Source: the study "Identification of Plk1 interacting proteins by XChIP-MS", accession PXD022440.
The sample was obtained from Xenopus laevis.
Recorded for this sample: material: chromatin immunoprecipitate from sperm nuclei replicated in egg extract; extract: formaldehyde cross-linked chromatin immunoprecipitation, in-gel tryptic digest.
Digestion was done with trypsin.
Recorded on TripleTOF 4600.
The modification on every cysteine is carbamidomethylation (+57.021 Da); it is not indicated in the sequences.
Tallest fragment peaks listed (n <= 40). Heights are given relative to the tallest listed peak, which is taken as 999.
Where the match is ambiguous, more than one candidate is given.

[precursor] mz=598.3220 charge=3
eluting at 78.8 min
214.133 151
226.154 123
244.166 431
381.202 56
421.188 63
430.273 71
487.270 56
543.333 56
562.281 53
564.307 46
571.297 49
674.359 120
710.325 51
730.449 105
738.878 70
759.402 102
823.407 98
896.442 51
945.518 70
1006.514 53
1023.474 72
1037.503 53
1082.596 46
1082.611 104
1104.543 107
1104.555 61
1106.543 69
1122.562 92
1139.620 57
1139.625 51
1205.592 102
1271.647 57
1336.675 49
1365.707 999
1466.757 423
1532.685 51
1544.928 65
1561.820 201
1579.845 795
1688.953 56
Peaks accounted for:
244.166 y2 +PK
430.273 y4 +SV
945.518 y9
1082.596 y10 +H
1139.620 y11 +G
1365.707 y13 +PE
1466.757 y14 +T
1579.845 y15 +L
226.154 y2-H2O
1122.562 y11-NH3
674.359 y13-H2O++
1561.820 y15-H2O
1104.543 b11-NH3
421.188 internal PEGH
Best candidate: NVLTPEGHSVSELSVPK [99%]
PTMs: none; Calculated monoisotopic mass: 1791.9367 Da; Species: Xenopus laevis; Measured neutral mass: 1791.944 Da; Order not fixed by the main ion series: N1-V2, P5-E6, S9-L13, S14-V15, P16-K17